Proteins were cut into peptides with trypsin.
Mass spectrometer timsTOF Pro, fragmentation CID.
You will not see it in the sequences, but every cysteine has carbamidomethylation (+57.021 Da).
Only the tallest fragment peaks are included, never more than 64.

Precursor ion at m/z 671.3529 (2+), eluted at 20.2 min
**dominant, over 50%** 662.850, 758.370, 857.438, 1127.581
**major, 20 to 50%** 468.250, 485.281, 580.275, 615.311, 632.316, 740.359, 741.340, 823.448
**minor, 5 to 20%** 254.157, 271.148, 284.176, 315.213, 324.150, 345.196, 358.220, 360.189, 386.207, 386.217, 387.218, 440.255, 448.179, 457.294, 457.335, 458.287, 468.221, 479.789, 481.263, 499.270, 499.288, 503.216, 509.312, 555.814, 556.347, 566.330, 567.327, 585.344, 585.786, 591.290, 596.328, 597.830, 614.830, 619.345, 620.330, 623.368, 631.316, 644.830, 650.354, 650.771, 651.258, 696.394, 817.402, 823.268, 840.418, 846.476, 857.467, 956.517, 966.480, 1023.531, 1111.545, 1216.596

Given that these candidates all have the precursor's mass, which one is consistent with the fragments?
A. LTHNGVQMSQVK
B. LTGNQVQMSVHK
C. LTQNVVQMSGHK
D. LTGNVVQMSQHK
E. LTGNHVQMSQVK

Option D: LTGNVVQMSQHK. A count of matched b and y ions gives 1 for A, 4 for B, 2 for C, 8 for D and 3 for E.

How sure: very high
Peaks accounted for:
  254.157 b3-18
  284.176 y2
  386.207 b4
  468.250 b5-17
  481.263 y4-18
  485.281 b5
  499.270 y4
  566.330 b6-18
  567.327 b6-17
  614.830 y11^2+
  662.850 prec-17^2+
  740.359 y6-18
  741.340 y6-17
  758.370 y6
  840.418 y7-17
  857.438 y7
  956.517 y8
  1127.581 y10